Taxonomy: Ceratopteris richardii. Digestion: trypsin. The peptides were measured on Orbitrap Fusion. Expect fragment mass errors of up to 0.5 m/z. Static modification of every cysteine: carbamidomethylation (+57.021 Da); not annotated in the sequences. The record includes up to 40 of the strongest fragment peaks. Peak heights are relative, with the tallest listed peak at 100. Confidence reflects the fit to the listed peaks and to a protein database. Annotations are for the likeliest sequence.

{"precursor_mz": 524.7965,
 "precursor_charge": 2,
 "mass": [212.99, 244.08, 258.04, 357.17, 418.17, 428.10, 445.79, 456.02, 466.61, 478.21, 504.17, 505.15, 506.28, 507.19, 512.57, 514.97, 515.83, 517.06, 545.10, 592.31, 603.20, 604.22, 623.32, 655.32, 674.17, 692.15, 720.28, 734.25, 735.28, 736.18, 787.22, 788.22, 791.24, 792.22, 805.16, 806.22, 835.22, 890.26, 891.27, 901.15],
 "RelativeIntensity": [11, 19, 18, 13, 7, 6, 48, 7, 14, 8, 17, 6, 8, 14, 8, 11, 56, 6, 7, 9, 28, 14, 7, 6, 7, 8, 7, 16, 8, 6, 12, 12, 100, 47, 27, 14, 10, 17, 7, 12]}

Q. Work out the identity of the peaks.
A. 244.08 y2, 357.17 y3, 504.17 y4, 603.20 y5, 734.25 y6, 791.24 y7, 890.26 y8, 445.79 y8++, 258.04 b3, 545.10 b6, 692.15 b7, 805.16 b8, 428.10 b5-H2O, 674.17 b7-H2O, 787.22 b8-H2O, 418.17 a5, 515.83 parent-H2O++, 505.15 y4 13C, 604.22 y5 13C, 735.28 y6 13C, 792.22 y7 13C, 806.22 b8 13C, 891.27 y8 13C

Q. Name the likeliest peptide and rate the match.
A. TGVGMVFLPK
How sure: almost certain, 99%

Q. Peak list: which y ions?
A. y2, y3, y4, y5, y6, y7 and y8.

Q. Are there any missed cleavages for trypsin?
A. No, none.

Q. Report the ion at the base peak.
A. That's y7 at m/z 791.24, in other words the last 7 residues (GMVFLPK), charge 1+.